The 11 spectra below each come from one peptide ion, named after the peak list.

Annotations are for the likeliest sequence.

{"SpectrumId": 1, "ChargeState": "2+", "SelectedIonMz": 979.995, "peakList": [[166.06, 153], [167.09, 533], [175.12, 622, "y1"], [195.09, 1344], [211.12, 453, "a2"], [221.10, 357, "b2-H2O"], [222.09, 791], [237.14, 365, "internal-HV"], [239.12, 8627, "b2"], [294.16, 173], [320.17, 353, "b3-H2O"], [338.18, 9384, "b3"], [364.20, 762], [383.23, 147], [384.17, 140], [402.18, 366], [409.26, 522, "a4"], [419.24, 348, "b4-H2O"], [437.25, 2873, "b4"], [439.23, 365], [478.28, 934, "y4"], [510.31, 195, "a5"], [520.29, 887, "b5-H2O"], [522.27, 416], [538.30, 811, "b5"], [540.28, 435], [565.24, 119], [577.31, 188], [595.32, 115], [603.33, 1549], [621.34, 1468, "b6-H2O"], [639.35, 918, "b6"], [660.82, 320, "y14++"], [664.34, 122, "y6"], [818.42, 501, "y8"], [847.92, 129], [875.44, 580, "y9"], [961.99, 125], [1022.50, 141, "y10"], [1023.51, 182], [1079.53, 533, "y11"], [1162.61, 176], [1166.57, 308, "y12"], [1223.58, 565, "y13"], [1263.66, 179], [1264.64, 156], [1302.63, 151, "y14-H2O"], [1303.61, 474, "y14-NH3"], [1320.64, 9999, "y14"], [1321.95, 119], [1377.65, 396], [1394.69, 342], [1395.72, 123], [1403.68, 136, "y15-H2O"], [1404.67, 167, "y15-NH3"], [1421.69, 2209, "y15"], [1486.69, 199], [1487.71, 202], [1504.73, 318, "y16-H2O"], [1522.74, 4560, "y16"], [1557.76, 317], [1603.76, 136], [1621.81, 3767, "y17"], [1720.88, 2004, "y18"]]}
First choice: THVVTTPGSGFGPGGEGFVR
Posterior probability: 99%
Modified residues: none | Theoretical neutral mass: 1957.9646 Da | Organism: Arabidopsis thaliana

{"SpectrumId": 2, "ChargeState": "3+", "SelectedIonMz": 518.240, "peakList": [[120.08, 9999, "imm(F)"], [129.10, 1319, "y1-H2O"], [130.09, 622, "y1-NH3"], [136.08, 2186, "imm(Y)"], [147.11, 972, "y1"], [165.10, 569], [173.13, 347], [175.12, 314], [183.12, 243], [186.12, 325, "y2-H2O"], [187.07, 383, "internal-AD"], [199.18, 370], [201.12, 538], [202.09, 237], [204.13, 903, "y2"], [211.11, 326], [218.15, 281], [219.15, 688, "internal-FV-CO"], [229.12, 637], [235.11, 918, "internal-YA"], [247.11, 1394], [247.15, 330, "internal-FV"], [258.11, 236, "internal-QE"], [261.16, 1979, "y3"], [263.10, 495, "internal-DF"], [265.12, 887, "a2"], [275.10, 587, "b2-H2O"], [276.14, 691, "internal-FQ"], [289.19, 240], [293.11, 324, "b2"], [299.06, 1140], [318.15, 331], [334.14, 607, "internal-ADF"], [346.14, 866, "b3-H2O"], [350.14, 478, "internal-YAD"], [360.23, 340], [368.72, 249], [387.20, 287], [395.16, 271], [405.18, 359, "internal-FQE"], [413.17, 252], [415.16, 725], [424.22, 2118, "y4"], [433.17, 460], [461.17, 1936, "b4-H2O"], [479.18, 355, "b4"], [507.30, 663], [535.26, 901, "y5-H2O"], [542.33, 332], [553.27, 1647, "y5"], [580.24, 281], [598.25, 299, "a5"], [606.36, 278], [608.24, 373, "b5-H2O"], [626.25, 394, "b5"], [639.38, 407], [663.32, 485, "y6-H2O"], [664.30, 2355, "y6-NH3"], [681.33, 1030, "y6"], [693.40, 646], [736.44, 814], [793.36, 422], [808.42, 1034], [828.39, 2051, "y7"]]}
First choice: EYADFVFQEYGGK
Posterior probability: 99%
Modified residues: none | Theoretical neutral mass: 1551.6882 Da

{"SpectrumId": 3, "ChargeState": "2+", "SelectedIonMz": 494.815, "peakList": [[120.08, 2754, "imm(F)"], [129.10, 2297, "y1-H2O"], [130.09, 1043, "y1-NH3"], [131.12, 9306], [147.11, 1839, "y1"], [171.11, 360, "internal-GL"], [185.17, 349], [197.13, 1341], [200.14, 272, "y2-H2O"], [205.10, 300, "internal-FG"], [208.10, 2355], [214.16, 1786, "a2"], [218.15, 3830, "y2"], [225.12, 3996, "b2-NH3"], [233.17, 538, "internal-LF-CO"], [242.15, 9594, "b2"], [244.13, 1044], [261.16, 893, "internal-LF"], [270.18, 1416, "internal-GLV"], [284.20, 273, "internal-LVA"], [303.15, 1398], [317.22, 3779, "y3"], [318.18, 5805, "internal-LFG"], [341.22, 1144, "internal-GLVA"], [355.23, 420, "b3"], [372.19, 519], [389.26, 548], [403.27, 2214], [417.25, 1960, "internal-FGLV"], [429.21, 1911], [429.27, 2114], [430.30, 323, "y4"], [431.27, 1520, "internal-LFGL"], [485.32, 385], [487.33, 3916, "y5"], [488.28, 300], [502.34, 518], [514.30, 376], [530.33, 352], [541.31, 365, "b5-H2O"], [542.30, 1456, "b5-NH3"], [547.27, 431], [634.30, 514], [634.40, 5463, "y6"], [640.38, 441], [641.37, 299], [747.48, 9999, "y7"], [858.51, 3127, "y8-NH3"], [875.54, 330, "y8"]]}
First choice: LQLFGLVAK
Posterior probability: 99%
Modified residues: none | Theoretical neutral mass: 987.6117 Da

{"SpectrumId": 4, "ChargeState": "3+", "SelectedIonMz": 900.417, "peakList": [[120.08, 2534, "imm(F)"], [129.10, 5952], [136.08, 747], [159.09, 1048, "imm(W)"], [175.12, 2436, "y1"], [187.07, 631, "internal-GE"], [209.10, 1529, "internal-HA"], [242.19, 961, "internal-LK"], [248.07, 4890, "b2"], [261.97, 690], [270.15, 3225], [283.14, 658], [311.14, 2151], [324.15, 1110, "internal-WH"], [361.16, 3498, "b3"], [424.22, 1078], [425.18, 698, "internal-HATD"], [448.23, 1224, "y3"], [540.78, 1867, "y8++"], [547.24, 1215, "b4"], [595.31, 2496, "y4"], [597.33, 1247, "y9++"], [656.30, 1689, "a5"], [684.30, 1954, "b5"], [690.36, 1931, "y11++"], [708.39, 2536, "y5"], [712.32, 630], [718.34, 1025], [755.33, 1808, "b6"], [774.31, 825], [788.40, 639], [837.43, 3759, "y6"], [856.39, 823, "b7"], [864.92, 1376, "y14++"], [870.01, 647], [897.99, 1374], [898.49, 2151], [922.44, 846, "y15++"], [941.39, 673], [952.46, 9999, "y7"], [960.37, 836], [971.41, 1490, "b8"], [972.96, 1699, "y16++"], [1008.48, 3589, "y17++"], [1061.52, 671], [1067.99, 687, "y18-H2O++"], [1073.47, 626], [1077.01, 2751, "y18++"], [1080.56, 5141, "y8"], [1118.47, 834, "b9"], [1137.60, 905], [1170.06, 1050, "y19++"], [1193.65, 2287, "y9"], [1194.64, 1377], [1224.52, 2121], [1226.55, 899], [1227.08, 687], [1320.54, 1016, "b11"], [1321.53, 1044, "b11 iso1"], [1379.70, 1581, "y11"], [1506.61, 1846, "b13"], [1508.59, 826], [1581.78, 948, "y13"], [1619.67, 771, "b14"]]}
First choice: SC[+57.0215]LWHATDFSDGELKDELFC[+57.0215]IR
Posterior probability: 99%
Modified residues: carbamidomethylation on C2 and carbamidomethylation on C20 | Theoretical neutral mass: 2698.2156 Da

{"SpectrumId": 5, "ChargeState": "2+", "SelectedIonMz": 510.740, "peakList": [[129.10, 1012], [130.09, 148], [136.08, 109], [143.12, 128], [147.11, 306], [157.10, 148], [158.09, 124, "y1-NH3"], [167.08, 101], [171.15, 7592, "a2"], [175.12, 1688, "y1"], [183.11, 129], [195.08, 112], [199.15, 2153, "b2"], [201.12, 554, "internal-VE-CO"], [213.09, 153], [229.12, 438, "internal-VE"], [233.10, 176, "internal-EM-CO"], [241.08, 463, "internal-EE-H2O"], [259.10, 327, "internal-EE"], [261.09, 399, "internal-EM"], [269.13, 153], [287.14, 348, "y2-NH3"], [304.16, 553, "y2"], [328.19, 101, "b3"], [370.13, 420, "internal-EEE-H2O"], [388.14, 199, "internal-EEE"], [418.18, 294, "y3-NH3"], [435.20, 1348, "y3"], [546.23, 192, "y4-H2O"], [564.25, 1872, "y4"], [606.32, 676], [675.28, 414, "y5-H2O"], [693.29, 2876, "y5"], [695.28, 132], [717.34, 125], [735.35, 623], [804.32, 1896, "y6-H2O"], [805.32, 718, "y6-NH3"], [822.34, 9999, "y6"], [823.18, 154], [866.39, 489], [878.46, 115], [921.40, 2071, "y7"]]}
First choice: VVEEEMER
Posterior probability: 99%
Modified residues: none | Theoretical neutral mass: 1019.4594 Da

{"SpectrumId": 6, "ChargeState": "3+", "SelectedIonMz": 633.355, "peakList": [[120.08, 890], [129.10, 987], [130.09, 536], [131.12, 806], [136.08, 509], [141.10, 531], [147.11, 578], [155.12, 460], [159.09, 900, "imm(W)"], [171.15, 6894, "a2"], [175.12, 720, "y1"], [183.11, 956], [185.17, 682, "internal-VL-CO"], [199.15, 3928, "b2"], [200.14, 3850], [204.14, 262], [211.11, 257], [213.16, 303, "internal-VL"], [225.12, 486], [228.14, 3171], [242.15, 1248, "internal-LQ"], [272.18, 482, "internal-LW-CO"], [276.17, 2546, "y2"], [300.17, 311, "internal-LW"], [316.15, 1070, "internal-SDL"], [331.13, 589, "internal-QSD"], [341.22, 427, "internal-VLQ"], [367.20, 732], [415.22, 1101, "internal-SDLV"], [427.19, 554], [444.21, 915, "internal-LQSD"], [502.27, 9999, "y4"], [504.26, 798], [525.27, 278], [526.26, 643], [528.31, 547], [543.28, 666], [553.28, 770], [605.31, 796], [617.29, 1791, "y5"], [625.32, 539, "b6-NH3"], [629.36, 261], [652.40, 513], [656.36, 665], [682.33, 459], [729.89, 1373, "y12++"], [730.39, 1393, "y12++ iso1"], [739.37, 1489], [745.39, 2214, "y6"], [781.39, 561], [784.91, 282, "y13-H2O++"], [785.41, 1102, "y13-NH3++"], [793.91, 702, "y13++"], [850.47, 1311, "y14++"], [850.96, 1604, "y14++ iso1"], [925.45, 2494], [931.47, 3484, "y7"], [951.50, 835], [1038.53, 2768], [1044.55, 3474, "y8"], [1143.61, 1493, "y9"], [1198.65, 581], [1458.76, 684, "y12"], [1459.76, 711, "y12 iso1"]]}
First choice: VVLQSDLVLWKDPETR
Posterior probability: 99%
Modified residues: none | Theoretical neutral mass: 1897.0309 Da | Organism: Arabidopsis thaliana

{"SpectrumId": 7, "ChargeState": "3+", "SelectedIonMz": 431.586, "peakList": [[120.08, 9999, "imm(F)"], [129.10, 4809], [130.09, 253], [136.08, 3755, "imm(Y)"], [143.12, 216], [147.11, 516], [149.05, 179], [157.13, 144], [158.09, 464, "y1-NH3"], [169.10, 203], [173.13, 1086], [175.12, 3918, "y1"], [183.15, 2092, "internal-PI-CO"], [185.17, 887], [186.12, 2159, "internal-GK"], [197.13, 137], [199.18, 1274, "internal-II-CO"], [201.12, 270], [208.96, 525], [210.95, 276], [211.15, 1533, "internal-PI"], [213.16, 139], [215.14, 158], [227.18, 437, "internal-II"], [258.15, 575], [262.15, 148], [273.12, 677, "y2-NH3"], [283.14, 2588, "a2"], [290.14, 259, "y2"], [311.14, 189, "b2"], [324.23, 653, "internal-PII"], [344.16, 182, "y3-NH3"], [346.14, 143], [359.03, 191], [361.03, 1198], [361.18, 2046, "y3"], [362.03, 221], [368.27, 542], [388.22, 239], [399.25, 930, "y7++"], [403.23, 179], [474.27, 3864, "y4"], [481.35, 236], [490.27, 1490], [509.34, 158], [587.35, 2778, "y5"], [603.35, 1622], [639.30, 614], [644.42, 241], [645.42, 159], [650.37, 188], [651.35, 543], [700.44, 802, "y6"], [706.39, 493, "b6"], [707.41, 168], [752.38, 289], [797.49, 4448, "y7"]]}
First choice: FYGKPIILADR
Posterior probability: 99%
Modified residues: none | Theoretical neutral mass: 1291.7289 Da

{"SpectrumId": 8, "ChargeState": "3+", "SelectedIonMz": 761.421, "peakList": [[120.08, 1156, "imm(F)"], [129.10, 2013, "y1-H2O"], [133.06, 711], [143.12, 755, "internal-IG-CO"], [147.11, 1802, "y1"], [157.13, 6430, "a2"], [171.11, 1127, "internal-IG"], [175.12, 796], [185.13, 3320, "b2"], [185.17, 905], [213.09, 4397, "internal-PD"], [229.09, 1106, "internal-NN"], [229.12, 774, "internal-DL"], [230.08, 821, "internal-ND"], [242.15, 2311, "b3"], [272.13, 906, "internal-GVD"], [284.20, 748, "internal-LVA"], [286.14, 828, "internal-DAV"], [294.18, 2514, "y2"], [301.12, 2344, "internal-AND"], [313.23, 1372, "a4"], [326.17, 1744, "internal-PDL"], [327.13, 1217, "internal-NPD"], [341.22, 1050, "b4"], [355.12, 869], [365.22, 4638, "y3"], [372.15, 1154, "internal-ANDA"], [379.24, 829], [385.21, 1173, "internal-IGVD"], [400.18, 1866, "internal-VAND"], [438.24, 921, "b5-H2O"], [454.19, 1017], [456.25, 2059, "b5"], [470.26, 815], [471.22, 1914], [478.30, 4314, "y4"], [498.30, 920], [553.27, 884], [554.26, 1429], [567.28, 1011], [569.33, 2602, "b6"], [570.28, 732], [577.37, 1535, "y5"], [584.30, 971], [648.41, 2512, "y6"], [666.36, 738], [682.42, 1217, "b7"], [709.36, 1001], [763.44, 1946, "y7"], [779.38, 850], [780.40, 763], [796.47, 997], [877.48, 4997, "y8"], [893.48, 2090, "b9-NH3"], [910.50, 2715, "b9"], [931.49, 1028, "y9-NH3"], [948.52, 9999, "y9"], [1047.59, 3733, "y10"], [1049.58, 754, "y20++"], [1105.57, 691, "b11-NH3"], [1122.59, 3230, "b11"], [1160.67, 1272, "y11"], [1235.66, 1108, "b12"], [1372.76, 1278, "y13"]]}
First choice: AIGVDLLNNPDLVANDAVIAFK
Posterior probability: 99%
Modified residues: none | Theoretical neutral mass: 2281.2318 Da

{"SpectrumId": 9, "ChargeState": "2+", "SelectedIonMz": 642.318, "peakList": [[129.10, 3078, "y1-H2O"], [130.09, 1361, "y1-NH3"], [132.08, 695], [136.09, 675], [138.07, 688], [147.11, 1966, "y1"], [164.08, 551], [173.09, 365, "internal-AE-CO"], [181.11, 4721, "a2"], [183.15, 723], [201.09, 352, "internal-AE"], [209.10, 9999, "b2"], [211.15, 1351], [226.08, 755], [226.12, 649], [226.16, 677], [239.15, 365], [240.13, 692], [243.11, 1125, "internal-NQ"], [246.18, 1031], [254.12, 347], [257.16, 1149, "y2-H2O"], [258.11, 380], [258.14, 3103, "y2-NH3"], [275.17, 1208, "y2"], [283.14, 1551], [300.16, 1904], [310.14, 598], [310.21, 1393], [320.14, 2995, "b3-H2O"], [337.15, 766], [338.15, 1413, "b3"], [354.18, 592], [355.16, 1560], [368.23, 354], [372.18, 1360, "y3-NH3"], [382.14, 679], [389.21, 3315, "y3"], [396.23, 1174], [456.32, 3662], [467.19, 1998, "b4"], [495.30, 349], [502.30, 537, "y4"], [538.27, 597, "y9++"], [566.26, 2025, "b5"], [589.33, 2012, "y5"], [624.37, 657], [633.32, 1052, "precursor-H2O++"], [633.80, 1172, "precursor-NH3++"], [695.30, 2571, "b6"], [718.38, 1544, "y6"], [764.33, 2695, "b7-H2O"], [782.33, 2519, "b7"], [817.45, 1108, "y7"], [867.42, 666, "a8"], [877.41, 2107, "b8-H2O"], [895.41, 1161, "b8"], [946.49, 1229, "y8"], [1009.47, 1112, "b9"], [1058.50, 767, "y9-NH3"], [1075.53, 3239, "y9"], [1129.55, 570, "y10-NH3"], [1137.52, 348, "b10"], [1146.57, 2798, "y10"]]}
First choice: HAEEVESINQK
Posterior probability: 99%
Modified residues: none | Theoretical neutral mass: 1282.6153 Da

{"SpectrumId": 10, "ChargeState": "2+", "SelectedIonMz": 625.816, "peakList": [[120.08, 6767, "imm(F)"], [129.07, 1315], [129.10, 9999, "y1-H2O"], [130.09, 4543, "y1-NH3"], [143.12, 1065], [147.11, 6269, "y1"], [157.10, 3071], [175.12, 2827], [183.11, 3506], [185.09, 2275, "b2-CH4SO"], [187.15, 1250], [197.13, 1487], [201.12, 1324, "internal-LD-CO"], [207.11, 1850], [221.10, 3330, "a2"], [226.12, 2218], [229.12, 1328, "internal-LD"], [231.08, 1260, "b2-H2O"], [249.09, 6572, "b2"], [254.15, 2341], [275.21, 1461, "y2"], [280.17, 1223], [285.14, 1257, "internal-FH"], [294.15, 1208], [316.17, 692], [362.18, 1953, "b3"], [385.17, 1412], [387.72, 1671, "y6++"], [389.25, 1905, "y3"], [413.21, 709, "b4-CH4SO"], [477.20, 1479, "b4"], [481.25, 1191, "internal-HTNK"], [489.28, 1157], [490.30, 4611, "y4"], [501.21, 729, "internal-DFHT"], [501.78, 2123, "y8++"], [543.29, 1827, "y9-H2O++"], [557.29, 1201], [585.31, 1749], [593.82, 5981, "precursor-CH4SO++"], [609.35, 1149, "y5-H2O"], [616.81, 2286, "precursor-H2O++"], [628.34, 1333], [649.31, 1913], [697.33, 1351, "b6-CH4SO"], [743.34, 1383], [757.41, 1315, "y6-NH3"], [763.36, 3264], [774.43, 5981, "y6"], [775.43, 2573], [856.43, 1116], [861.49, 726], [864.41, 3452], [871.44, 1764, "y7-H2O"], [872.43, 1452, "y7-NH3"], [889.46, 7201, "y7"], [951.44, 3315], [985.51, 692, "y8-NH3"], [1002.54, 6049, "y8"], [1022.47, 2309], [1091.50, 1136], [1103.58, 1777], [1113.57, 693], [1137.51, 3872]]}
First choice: M[+15.9949]TLDFHTNKK
Posterior probability: 99%
Modified residues: oxidation on M1 | Theoretical neutral mass: 1249.6125 Da

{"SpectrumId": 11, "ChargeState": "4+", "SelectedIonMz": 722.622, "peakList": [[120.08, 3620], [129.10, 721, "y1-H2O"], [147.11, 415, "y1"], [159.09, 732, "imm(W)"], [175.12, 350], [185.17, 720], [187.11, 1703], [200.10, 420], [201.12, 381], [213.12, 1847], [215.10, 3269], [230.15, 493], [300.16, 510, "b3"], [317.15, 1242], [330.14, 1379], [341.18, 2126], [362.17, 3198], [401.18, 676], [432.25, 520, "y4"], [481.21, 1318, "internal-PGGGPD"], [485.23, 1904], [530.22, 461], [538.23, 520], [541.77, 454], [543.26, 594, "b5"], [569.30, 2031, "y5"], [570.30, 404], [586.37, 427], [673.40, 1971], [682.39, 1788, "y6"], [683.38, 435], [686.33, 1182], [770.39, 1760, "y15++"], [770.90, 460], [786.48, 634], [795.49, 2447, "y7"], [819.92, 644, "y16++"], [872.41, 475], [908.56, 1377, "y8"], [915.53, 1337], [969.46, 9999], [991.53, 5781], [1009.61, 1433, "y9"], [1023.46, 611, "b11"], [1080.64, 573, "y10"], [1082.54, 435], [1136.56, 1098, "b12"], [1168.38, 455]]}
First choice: ALDWGPGGGPDLIVDDGGDATLLIHEGVK
Posterior probability: 99%
Modified residues: none | Theoretical neutral mass: 2886.4400 Da

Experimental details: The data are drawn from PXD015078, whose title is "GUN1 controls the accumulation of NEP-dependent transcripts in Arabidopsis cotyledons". Organism(s): Arabidopsis thaliana. Soluble protein extracts from 6-day-old seedlings grown on plates with or without the plastid translation inhibitor lincomycin were analysed by DDA proteomics to find chloroplast transit peptide fragments. Wild type and gun1 mutants were compared; the runs here are wild type (Col-0) only. Soluble proteins from ground 6 DAS seedlings in HEPES buffer, short SDS-PAGE, in-gel trypsin digestion; nanoLC on a 40 cm C18 column, 60 min gradient, Q Exactive HF DDA (top 30). The proteins were cleaved with trypsin.